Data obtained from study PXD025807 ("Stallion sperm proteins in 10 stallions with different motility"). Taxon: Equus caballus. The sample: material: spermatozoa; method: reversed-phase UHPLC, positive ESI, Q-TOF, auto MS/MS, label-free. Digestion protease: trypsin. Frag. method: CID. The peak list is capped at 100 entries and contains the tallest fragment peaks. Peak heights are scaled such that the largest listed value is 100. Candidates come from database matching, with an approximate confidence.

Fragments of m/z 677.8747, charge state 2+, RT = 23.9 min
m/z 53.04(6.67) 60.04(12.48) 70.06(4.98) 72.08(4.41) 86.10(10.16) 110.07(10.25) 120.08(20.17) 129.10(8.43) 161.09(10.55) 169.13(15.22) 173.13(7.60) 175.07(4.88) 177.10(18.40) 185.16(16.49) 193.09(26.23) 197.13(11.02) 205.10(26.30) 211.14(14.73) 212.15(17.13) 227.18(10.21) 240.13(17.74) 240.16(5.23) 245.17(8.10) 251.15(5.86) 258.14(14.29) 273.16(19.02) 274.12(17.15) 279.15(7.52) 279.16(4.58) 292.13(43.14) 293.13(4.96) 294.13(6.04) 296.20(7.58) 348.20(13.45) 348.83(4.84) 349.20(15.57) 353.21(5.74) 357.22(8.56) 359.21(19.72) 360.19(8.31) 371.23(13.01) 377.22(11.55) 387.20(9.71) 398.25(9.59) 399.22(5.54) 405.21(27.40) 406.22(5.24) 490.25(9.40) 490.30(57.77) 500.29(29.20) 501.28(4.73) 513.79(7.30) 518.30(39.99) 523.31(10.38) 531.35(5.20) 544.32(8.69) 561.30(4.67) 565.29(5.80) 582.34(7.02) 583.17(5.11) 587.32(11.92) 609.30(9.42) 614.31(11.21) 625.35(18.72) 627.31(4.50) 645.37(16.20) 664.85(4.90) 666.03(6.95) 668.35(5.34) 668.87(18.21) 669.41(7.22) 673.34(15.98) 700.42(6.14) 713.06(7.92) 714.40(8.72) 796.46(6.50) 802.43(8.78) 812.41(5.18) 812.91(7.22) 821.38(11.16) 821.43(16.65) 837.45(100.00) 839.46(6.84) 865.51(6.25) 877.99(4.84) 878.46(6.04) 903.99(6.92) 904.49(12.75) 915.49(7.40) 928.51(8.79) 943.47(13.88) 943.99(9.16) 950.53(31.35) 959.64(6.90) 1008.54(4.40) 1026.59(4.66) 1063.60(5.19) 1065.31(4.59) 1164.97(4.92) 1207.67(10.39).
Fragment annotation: y2 +SS (193.09); y3 +T (294.13); y5 +PV (490.25); y6 +H (627.31); y8 +PI (837.45); y9 +L (950.53); y10 +L (1063.60); y12 +GS (1207.67); b2 +FG (205.10); b3 +S (292.13); b4 +L (405.21); b5 +L (518.30); b8 +PIH (865.51); b12^2 (625.35); y6-H2O (609.30); y10-H2O^2 (523.31); b3-H2O (274.12); b4-H2O (387.20); b5-H2O (500.29); a2 (177.10); a4 (377.22); a5 (490.30); parent-H2O^2 (668.87); internal PV-CO (169.13); internal PV (197.13); internal LP (211.14); internal LL (227.18); internal GSL (258.14); internal PIH (348.20); internal PIHPV (544.32); internal PIHPVT (645.37); immonium S (60.04); immonium V (72.08); immonium L/I (86.10); immonium H (110.07); immonium F (120.08)
Proposed peptide: FGSLLPIHPVTSS (firm)
Modifications: none
Formula: C63H99N15O18
Mass error: +4.1 ppm
Intensity explained: 57%
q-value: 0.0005
Source protein: Serine/threonine-protein phosphatase 2A activator (PTPA, A0A5F5PWU1)
Position in protein: 377-389
Neutral mass: 1353.735 Da